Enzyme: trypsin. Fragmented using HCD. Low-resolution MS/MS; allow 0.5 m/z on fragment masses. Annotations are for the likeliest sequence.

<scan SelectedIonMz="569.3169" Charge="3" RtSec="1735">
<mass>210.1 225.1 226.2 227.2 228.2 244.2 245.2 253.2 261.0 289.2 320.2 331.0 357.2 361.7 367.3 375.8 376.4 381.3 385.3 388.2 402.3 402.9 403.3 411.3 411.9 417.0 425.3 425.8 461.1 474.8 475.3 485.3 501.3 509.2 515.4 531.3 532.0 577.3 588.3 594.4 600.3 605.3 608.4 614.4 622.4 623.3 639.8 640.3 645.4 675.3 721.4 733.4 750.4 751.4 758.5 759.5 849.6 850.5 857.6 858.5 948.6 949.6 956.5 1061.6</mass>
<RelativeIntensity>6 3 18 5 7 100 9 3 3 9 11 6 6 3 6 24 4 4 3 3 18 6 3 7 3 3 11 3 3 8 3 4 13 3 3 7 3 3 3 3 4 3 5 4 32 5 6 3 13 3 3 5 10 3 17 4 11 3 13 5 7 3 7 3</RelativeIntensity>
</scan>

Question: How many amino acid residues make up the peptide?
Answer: 15 residues long.

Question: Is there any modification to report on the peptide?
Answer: No reportable modification.

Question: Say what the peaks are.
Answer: 244.2 is y2, 357.2 is y3, 645.4 is y6, 758.5 is y7, 857.6 is y8, 956.5 is y9, 485.3 is b4, 622.4 is b5, 750.4 is b6, 375.8 is b6++, 849.6 is b7, 425.3 is b7++, 948.6 is b8, 474.8 is b8++, 1061.6 is b9, 226.2 is y2-H2O, 411.3 is y4-NH3, 605.3 is b5-NH3, 623.3 is b5 13C, 751.4 is b6 13C, 759.5 is y7 13C, 850.5 is b7 13C, 858.5 is y8 13C, 949.6 is b8 13C

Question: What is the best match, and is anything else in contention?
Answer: KIQDHQVVINCAIPK (confident)

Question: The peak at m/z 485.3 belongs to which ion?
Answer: m/z 485.3 is assigned as b4, that is, the first 4 residues (KIQD), charge 1+.